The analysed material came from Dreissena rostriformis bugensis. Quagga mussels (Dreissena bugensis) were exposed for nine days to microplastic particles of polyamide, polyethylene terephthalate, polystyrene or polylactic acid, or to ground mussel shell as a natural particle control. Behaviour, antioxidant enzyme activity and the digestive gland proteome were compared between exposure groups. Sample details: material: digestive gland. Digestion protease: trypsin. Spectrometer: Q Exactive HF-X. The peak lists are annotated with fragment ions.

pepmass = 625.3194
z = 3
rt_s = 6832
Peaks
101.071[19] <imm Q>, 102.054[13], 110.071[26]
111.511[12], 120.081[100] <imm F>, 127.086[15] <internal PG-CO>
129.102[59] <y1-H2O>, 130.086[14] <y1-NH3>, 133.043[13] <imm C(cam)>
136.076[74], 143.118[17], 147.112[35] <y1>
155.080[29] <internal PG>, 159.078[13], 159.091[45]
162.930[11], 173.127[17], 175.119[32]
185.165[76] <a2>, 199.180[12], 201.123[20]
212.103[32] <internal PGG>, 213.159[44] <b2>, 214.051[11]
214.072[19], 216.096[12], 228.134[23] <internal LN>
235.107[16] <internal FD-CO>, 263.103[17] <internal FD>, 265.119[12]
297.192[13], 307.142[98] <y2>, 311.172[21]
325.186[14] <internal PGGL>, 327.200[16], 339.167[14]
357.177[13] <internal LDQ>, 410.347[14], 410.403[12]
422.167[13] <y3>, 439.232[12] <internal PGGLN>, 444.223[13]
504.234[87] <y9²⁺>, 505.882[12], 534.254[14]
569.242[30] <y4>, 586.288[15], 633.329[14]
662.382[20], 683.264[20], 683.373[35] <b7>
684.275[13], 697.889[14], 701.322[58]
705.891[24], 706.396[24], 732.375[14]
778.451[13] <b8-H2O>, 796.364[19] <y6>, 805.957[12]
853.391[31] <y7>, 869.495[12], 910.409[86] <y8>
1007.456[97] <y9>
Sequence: VILDQGGLAPGGLNFDC[+57.0215]K
Conf.: secure
Could also be: none found
Mods: carbamidomethylation on C17
Calculated mass: 1872.9404 Da
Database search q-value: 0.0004
Neutral mass: 1872.936 Da
Stretches of unproven order: V1-I2, L3-G7, L8-A9, L13-N14